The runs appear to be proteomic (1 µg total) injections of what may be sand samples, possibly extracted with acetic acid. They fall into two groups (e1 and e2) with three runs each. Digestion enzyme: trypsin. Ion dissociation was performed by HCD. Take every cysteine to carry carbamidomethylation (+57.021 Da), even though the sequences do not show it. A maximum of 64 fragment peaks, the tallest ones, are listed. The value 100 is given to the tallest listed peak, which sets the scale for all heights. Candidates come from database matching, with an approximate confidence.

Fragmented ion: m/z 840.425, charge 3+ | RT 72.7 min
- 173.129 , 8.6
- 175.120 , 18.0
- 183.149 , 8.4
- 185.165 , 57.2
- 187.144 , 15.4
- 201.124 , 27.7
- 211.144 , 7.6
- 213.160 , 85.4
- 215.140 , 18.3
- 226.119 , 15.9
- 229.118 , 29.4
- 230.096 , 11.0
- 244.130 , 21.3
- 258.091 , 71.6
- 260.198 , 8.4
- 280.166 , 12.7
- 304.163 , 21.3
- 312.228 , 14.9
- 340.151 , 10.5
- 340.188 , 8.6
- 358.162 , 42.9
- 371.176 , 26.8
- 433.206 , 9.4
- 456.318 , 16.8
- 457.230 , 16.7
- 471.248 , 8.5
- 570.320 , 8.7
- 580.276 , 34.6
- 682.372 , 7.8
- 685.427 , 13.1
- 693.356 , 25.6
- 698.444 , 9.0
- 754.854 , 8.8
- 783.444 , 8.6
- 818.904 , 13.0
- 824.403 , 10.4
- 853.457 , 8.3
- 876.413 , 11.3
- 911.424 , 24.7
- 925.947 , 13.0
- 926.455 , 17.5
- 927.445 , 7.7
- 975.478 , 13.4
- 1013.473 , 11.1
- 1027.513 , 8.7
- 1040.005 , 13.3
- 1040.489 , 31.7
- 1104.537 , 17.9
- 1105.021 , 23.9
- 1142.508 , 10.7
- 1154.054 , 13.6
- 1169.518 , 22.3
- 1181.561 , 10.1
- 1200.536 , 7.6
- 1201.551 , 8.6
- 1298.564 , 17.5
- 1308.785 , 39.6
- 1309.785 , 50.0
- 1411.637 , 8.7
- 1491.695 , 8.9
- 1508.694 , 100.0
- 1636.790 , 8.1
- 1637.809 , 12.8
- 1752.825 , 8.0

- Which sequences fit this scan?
  VLVEEVVDKPLEEESMLFEER (prob. 0.99)

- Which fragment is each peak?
  * 175.12 = y1
* 183.15 = int(PL-28)
* 185.17 = a2
* 201.12 = int(VE-28)
* 211.14 = int(PL)
* 213.16 = b2
* 229.12 = int(VE)
* 244.13 = int(DK)
* 304.16 = y2
* 312.23 = b3
* 340.15 = int(VEE-18)
* 340.19 = int(PLE)
* 358.16 = int(VEE)
* 433.21 = y3
* 457.23 = int(VEEV)
* 471.25 = int(LVEE)
* 570.32 = b5
* 580.28 = y4
* 693.36 = y5
* 754.85 = y12^2
* 818.90 = y13^2
* 824.40 = y6
* 876.41 = y14^2
* 911.42 = y7
* 925.95 = y15^2
* 926.46 = y15^2 iso1
* 975.48 = y16^2
* 1040.01 = y17^2
* 1040.49 = y8
* 1104.54 = y18^2
* 1154.05 = y19^2
* 1169.52 = y9
* 1298.56 = y10
* 1411.64 = y11
* 1491.70 = y12-17
* 1508.69 = y12
* 1636.79 = y13

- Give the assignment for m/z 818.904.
  Ion: y13^2. m/z: 818.904. Corresponds to the last 13 residues (KPLEEESMLFEER), charge 2+.

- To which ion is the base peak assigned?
  m/z 1508.694 is due to y12, that is, the last 12 residues (PLEEESMLFEER), charge 1+.

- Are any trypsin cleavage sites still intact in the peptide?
  It has none.